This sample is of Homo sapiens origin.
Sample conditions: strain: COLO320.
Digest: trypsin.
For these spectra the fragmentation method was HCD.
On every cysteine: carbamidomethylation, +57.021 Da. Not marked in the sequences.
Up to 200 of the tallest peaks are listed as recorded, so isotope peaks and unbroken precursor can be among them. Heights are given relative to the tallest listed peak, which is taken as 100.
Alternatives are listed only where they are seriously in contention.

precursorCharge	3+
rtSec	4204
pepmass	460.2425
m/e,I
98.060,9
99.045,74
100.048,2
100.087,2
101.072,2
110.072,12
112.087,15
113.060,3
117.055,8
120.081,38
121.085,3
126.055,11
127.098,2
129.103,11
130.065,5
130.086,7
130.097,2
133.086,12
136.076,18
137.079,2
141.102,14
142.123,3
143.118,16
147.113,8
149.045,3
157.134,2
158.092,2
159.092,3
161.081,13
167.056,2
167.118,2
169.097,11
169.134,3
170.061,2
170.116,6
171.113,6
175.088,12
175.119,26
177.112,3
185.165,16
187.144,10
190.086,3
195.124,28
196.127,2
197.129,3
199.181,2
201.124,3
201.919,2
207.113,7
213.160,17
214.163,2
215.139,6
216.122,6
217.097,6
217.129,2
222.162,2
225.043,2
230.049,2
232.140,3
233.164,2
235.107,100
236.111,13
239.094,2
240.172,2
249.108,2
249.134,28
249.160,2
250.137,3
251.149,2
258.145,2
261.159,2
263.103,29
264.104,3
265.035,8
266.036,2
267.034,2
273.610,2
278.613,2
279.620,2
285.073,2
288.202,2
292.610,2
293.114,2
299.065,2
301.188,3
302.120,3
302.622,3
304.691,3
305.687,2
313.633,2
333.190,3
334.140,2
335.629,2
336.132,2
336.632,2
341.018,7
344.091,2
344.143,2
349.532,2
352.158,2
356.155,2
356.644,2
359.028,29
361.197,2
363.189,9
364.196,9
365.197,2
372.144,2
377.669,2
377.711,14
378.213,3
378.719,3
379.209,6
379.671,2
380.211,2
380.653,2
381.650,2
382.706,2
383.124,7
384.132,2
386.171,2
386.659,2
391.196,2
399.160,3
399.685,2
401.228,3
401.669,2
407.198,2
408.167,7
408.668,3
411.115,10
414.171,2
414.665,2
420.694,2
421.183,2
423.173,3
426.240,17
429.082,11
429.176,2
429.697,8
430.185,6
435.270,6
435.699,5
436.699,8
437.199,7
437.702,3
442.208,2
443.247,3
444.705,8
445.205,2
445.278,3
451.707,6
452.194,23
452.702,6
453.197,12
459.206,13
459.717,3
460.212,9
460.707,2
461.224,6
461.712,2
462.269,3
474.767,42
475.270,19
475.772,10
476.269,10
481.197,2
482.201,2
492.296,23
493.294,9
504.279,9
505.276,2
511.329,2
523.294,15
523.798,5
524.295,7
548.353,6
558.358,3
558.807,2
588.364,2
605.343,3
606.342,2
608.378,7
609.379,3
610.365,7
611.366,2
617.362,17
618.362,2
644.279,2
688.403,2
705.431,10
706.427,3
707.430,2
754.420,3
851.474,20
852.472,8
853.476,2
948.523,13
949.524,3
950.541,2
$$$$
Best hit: DFAPPPHLLSER
ID confidence: very high, 99%
Modified residues: none
Monoisotopic mass: 1377.7041 Da
Explained intensity: 34%
Cleavages seen: 9 of 11
Source protein: BAH and coiled-coil domain-containing protein 1 (BAHCC1, Q9P281)
Measured neutral mass: 1377.706 Da
Peak assignments: y1 = 175.119 | y3 = 391.196 | y4 = 504.279 | y5 = 617.362 | y6 = 754.420 | y6²⁺ = 377.711 | y7 = 851.474 | y7²⁺ = 426.240 | y8 = 948.523 | y8²⁺ = 474.767 | y9²⁺ = 523.294 | y10²⁺ = 558.807 | b2 = 263.103 | b3 = 334.140 | y1-NH3 = 158.092 | a2 = 235.107 | int(LLSE) = 443.247 | imm H = 110.072 | imm R-NH3 = 112.087 | imm F = 120.081 | imm F M+1 = 121.085 | a2 M+1 = 236.111 | b2 M+1 = 264.104 | y6²⁺ M+1 = 378.213 | y8²⁺ M+1 = 475.270 | y8²⁺ M+2 = 475.772 | y8²⁺ M+3 = 476.269 | y9²⁺ M+1 = 523.798 | y9²⁺ M+2 = 524.295 | y5 M+1 = 618.362 | y7 M+1 = 852.472 | y7 M+2 = 853.476 | y8 M+1 = 949.524